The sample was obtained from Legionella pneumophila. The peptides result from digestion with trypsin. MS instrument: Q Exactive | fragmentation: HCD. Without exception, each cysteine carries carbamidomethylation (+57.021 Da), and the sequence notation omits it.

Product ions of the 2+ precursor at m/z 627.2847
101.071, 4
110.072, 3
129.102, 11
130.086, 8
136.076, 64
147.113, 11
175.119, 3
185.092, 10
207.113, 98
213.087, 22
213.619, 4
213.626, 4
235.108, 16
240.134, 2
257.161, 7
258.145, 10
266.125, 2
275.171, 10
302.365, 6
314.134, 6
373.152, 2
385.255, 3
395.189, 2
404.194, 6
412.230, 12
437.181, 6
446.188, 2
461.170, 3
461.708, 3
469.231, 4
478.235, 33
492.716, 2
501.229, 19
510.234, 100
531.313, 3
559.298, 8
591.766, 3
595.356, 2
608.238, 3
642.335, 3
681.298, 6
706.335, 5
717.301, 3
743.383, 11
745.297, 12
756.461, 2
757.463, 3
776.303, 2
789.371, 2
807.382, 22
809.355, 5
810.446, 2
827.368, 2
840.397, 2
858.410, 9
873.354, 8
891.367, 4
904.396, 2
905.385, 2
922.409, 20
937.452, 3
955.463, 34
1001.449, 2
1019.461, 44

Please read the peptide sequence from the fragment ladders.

Precursor at m/z 627.2847 and 2+, hence neutral mass 1252.555 Da.

Reading the y ions from the C-terminus, with water plus a proton (19.018) as the start:
y1 147.113: +128.095 = K
y2 275.171: +128.058 = Q
y3 412.230: +137.059 = H
y4 559.298: +147.068 = F
y5 706.335: +147.037 = M(+15.99)
y6 807.382: +101.047 = T
y7 922.409: +115.027 = D
y8 1019.461: +97.052 = P
Between the last y ion and the whole peptide (MH+): 234.10 = a gap that could be A + Y, or F + S, or H + P

From these steps alone: (234.10 Da)PDTM[Oxidation]FHQK.

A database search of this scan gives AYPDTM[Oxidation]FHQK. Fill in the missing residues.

AY accounts for the 234.10 gap (calc. 234.100).
Whole peptide: calculated 1252.555 Da, measured 1252.555.

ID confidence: 99%
Ions assigned:
mz,ion
101.07,imm. Q
110.07,imm. H
129.10,y(1)-H2O
130.09,y(1)-NH3
136.08,imm. Y
147.11,y(1)
185.09,internal PD-CO
207.11,a(2)
213.09,internal PD
235.11,b(2)
257.16,y(2)-H2O
258.15,y(2)-NH3
266.13,internal HQ
275.17,y(2)
314.13,internal PDT
395.19,y(6)-H2O²⁺
404.19,y(6)²⁺
412.23,y(3)
461.17,internal PDTM[Oxidation]
461.71,y(7)²⁺
478.24,y(8)-CH4SO²⁺
501.23,y(8)-H2O²⁺
510.23,y(8)²⁺
559.30,y(4)
591.77,y(9)²⁺
608.24,internal PDTM[Oxidation]F
642.34,y(5)-CH4SO
706.34,y(5)
743.38,y(6)-CH4SO
745.30,internal PDTM[Oxidation]FH
789.37,y(6)-H2O
807.38,y(6)
858.41,y(7)-CH4SO
904.40,y(7)-H2O
905.39,y(7)-NH3
922.41,y(7)
955.46,y(8)-CH4SO
1001.45,y(8)-H2O
1019.46,y(8)